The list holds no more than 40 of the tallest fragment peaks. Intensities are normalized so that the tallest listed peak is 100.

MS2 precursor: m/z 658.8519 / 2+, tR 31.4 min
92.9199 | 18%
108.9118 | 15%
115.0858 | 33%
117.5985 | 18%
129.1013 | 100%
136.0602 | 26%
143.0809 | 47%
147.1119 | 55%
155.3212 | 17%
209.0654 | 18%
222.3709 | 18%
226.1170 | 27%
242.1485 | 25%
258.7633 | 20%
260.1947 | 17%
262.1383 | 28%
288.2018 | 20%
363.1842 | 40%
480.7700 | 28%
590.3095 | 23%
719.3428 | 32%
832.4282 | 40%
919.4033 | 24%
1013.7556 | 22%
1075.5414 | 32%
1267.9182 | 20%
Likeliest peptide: AAVDKLEQVTDK
Match confidence: 0.99
Not ruled out: nothing close
Modifications: none | Formula: C56H97N15O21 | Calculated mass: 1315.6983 Da | Mass error: -6.9 ppm | Intensity explained: 63% | Backbone bonds with an ion: 9 of 11 | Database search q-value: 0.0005 | Protein match: Putative ABC transporter, periplasmic substrate-binding protein, MCE domain-containing (NITMOv2_1751, A0A0K2GB24) | Organism: Nitrospira moscoviensis | Observed mass: 1315.689 Da
Peak assignments:
m/z 115.0858: a2
m/z 129.1013: y1-H2O
m/z 143.0809: b2
m/z 147.1119: y1
m/z 242.1485: b3
m/z 262.1383: y2
m/z 363.1842: y3
m/z 480.7700: y8++
m/z 590.3095: y5
m/z 719.3428: y6
m/z 832.4282: y7
m/z 1075.5414: y9

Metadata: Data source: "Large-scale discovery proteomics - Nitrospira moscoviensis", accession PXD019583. Source organism: Nitrospira moscoviensis. enzyme=trypsin. MS/MS acquired on Q Exactive.